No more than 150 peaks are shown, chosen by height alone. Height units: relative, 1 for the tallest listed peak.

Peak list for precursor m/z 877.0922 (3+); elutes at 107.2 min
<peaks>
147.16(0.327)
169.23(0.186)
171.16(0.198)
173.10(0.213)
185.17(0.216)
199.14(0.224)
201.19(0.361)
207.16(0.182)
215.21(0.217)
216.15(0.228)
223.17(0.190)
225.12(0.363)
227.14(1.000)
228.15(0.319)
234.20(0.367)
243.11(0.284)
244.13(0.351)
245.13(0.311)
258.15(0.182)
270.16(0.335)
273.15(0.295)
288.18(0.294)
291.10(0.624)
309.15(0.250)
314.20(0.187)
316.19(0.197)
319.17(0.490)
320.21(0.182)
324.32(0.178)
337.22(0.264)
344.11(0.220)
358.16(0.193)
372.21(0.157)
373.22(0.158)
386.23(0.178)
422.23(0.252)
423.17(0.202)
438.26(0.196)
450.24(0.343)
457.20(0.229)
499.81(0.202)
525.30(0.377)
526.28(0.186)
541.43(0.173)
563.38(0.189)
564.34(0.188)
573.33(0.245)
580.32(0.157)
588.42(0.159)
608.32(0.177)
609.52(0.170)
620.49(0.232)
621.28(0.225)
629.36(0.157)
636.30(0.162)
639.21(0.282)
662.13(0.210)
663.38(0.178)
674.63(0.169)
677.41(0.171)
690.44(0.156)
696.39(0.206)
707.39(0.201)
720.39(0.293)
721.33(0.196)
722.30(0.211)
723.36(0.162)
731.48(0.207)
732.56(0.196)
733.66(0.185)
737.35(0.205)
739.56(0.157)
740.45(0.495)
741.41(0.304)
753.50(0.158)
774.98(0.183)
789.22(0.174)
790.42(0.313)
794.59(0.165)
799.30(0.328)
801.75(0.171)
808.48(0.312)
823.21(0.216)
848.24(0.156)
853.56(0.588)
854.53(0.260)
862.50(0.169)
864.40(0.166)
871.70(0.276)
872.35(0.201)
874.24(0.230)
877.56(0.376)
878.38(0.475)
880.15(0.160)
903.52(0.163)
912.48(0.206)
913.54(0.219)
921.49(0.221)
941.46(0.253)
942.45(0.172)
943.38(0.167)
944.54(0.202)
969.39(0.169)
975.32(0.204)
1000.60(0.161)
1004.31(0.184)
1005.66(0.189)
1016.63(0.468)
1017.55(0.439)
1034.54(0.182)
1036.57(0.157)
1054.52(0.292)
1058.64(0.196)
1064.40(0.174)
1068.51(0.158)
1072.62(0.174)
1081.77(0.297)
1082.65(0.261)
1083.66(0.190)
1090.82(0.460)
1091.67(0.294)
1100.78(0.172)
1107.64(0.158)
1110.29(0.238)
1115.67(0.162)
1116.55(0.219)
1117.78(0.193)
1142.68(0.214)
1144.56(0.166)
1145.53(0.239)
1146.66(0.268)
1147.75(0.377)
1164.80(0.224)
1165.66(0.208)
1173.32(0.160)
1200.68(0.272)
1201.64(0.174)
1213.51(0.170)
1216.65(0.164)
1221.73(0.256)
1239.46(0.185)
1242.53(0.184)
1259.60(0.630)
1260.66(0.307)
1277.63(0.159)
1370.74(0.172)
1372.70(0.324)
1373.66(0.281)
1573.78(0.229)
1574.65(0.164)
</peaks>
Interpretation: [+42.0106]-M[+15.9949]FLGDNAHLSIINEYLSQSYQK, probability 75%
Measured neutral mass: 2628.255 Da
Fragment matches: 147.16 [y1], 438.26 [y3], 525.30 [y4], 740.45 [y6], 853.56 [y7], 1016.63 [y8], 1145.53 [y9], 1259.60 [y10], 1372.70 [y11], 1090.82 [y19^2], 337.22 [b2], 450.24 [b3], 1144.56 [b10], 629.36 [b11^2], 1370.74 [b12], 258.15 [y2-NH3], 636.30 [y5-NH3], 319.17 [b2-H2O], 309.15 [a2], 422.23 [a3], 741.41 [y6 M+1], 854.53 [y7 M+1], 1260.66 [y10 M+1], 1373.66 [y11 M+1]

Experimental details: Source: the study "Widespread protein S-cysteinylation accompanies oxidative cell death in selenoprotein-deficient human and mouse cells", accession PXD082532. Organisms in this study: Homo sapiens and Mus musculus. Recorded for this sample: extract: in-gel tryptic digest. Protease for the digest: trypsin. Acquisition details: instrument Orbitrap Fusion Lumos, fragmentation HCD. The fragment scans are low resolution (about ±0.5 m/z).